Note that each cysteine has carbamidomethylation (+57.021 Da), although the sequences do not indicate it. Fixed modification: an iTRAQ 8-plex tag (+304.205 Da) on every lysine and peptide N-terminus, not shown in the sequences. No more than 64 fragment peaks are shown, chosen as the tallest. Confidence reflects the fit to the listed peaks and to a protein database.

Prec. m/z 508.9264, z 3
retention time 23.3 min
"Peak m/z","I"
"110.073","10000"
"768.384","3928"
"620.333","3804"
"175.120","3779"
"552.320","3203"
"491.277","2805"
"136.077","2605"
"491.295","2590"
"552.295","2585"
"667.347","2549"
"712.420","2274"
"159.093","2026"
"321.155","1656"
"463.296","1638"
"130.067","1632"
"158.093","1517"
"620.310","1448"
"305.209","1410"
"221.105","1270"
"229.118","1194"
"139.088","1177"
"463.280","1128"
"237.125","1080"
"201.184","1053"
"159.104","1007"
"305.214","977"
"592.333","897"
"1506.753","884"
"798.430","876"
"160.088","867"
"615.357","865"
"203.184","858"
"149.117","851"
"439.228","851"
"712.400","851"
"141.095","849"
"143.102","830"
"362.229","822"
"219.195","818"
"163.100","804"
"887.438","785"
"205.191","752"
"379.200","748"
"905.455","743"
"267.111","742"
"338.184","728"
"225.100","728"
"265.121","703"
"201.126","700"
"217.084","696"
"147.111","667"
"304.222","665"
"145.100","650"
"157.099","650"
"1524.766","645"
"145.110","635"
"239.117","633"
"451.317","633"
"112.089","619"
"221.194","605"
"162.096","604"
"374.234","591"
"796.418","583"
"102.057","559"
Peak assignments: 175.120 is y1 +R, 338.184 is y2 +Y, 439.228 is y3 +T, 552.320 is y4 +L, 667.347 is y5 +D, 768.384 is y6 +T, 905.455 is y7 +H, 491.295 is b1 +W, 620.333 is b2 +E, 379.200 is b3++ +H, 158.093 is y1-NH3, 321.155 is y2-NH3, 887.438 is y7-H2O, 463.296 is a1, 592.333 is a2, 201.126 is int. DL-CO, 217.084 is int. TD, 221.105 is int. HT-H2O, 229.118 is int. DL, 237.125 is int. TY-CO, 239.117 is int. HT, 265.121 is int. TY, 267.111 is int. EH, 102.057 is Imm-E, 110.073 is Imm-H, 112.089 is Imm-R-NH3, 136.077 is Imm-Y, 159.093 is Imm-W, 305.214 is intact tag
Ranked matches:
#1 WEHTDLTYR (almost certain)
PTMs: only the fixed ones | Molecular formula: C62[13C]7H101N18[15N]O20 | Theoretical neutral mass: 1523.7675 Da | Share of listed intensity explained: 60% | Bonds covered: 8 of 8 | From protein: interstitial collagenase (MMP1, A0ABI7YIQ9) | Protein positions: 111-119 | Neutral mass: 1523.757 Da | Residues whose order the peaks leave open: none

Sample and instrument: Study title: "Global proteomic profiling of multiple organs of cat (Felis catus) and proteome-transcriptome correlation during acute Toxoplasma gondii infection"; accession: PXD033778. Organism of origin: Felis catus. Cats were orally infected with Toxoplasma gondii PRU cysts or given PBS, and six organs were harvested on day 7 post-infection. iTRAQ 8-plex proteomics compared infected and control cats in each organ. Sample conditions: time: 7 days post-infection. The protease here was trypsin. Analysis was carried out on TripleTOF 5600.